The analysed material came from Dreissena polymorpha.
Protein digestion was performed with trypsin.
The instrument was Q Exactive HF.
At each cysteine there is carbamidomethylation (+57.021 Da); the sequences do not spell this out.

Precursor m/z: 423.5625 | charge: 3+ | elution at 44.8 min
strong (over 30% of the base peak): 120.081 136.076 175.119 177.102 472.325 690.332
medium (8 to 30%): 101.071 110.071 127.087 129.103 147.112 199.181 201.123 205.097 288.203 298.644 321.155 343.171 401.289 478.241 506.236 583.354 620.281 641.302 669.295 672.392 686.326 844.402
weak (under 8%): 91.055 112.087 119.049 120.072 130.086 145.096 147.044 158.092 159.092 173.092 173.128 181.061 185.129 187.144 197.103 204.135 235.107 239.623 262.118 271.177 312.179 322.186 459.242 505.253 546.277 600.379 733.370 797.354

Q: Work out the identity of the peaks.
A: 101.071 (imm Q); 112.087 (imm R-NH3); 136.076 (imm Y); 158.092 (y_1-NH3); 175.119 (y_1); 197.103 (b_2-NH3); 271.177 (y_2-NH3); 288.203 (y_2); 343.171 (b_3); 401.289 (y_3); 472.325 (y_4); 478.241 (a_4); 506.236 (b_4); 583.354 (y_5-NH3); 600.379 (y_5); 641.302 (a_5); 669.295 (b_5); 797.354 (b_6)

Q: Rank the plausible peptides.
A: GREYYQALLR
Probability correct: 0.99